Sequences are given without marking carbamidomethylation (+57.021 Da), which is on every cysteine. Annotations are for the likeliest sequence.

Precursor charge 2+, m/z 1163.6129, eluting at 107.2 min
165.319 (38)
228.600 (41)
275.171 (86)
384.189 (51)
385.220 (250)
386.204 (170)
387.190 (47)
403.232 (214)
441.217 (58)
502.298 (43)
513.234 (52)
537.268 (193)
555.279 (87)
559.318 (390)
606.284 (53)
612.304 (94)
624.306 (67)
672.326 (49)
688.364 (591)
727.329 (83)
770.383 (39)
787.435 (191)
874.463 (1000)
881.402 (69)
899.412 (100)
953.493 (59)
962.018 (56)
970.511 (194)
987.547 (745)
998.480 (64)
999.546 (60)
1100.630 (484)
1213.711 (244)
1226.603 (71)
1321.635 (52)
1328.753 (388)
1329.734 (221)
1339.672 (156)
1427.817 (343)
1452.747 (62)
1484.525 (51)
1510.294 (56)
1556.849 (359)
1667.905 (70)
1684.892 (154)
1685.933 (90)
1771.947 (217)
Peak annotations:
* 275.171 = y2+
* 403.232 = y3+
* 502.298 = y4+
* 559.318 = y5+
* 688.364 = y6+
* 787.435 = y7+
* 874.463 = y8+
* 987.547 = y9+
* 1100.630 = y10+
* 1213.711 = y11+
* 1328.753 = y12+
* 1427.817 = y13+
* 1556.849 = y14+
* 1684.892 = y15+
* 1771.947 = y16+
* 970.511 = y18++
* 387.190 = b4+
* 555.279 = b6+
* 770.383 = b8+
* 899.412 = b9+
* 998.480 = b10+
* 1226.603 = b12+
* 1339.672 = b13+
* 1452.747 = b14+
* 385.220 = y3-H2O+
* 386.204 = y3-NH3+
* 1667.905 = y15-NH3+
* 962.018 = y18-NH3++
* 537.268 = b6-H2O+
* 624.306 = b7-H2O+
* 881.402 = b9-H2O+
* 384.189 = int PASQ
* 513.234 = int PASQE
Sequence: TDLGPASQEVDLIISVEGVQQK (99%)
Monoisotopic mass: 2325.2064 Da
Mass error: +2.1 ppm
Intensity explained: 88%
Cleavages seen: 16 of 21
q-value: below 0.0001
Protein's organism: Escherichia coli
Neutral mass: 2325.211 Da

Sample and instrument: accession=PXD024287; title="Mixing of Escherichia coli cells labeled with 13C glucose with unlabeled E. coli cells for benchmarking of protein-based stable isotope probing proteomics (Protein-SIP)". Taxon: Escherichia coli. Recorded for this sample: strain: K-12; material: cell pellet; medium: M9 minimal medium with glucose. Proteolysis was carried out with trypsin. MS/MS on Q Exactive Plus, fragmentation by HCD.